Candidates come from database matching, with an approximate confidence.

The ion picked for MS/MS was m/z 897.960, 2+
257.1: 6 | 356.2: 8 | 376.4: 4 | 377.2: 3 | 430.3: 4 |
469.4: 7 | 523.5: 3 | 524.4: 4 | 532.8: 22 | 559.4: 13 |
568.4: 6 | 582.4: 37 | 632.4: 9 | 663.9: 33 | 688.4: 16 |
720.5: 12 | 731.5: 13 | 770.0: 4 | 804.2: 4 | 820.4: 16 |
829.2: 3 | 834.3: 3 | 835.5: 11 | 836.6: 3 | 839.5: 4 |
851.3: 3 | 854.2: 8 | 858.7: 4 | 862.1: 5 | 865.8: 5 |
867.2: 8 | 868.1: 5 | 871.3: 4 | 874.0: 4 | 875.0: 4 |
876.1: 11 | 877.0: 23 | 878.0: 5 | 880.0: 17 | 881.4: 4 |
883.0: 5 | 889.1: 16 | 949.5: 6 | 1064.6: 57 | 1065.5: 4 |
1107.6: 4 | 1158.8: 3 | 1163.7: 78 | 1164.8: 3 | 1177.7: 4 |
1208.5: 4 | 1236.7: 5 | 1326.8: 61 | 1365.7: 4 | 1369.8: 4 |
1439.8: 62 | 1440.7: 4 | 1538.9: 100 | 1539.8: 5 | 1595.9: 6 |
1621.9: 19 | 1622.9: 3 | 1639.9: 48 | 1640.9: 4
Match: [+229.1629]-SLEEFNDVYLVTH (confidence 99%)
Formula: C79[13C]4H124N17[15N]O26
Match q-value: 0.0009
Protein match: Mitogen-activated protein kinase 14 (MAPK14, Q16539)
Location: 95-107
Species: Homo sapiens
Neutral mass: 1793.905 Da
Specificity: one end was not made by the enzyme
Order not fixed by the main ion series: S1-L2
Fragment assignments:
| m/z | ion |
|---|---|
| 257.1 | y2 |
| 356.2 | y3 |
| 469.4 | y4 |
| 632.4 | y5 |
| 731.5 | y6 |
| 1107.6 | y9 |
| 1236.7 | y10 |
| 1365.7 | y11 |
| 430.3 | b2 |
| 559.4 | b3 |
| 688.4 | b4 |
| 835.5 | b5 |
| 949.5 | b6 |
| 1064.6 | b7 |
| 1163.7 | b8 |
| 1326.8 | b9 |
| 1439.8 | b10 |
| 1538.9 | b11 |
| 1639.9 | b12 |
| 1621.9 | b12-H2O |
| 889.1 | precursor-H2O 2+ |
| 836.6 | b5 13C |
| 1065.5 | b7 13C |
| 1164.8 | b8 13C |
| 1440.7 | b10 13C |
| 1539.8 | b11 13C |
| 1640.9 | b12 13C |

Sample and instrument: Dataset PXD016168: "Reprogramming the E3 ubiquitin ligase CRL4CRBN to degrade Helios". Sample: Homo sapiens. Sample conditions: run type: fraction series; strain: Jurkat; material: cells; health: T-cell acute lymphoblastic leukemia cell line; time: 4 hours; tmt channels: vehicle (DMSO) x3, ALV1 1 µM, ALV2 1 µM; fraction: 21. The protease here was trypsin. Acquisition: CID on Orbitrap Fusion Lumos. Low-resolution MS/MS; allow 0.5 m/z on fragment masses.